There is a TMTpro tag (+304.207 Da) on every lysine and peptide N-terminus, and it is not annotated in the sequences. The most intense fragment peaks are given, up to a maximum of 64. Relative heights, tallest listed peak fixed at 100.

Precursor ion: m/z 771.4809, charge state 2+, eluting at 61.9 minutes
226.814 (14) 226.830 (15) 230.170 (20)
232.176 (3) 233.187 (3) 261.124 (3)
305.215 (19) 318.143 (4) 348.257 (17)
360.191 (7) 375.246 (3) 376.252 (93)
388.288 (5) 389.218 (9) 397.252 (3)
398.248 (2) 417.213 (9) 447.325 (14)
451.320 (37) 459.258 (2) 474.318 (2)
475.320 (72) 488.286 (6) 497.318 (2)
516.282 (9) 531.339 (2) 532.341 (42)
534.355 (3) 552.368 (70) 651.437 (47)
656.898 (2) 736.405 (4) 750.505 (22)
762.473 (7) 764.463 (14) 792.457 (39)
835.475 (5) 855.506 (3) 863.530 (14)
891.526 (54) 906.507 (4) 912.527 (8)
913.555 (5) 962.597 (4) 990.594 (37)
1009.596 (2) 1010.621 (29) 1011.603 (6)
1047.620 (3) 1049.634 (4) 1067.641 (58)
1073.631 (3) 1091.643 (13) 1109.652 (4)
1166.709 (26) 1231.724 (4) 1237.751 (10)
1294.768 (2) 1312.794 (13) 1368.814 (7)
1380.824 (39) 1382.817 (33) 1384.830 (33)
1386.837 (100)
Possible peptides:
1) AVGPYVVTK (0.99)
Modifications: only the fixed ones | Precursor mass error: -0.1 ppm | Matched intensity: 66% | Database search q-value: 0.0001
Fragment assignments: 261.124 -> int. PY; 305.215 -> whole tag; 318.143 -> int. GPY; 348.257 -> a1; 360.191 -> int. PYV; 376.252 -> b1; 417.213 -> int. VGPY; 447.325 -> a2; 451.320 -> y1; 459.258 -> int. PYVV; 475.320 -> b2; 532.341 -> b3; 534.355 -> y2-H2O; 552.368 -> y2; 651.437 -> y3; 750.505 -> y4; 762.473 -> prec-H2O^2; 764.463 -> a5; 792.457 -> b5; 863.530 -> a6; 891.526 -> b6; 962.597 -> a7; 990.594 -> b7; 1010.621 -> y6; 1049.634 -> y7-H2O; 1067.641 -> y7; 1073.631 -> b8-H2O; 1091.643 -> b8; 1166.709 -> y8

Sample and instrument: The digest was prepared with trypsin. Instrument of acquisition: Orbitrap Fusion Lumos.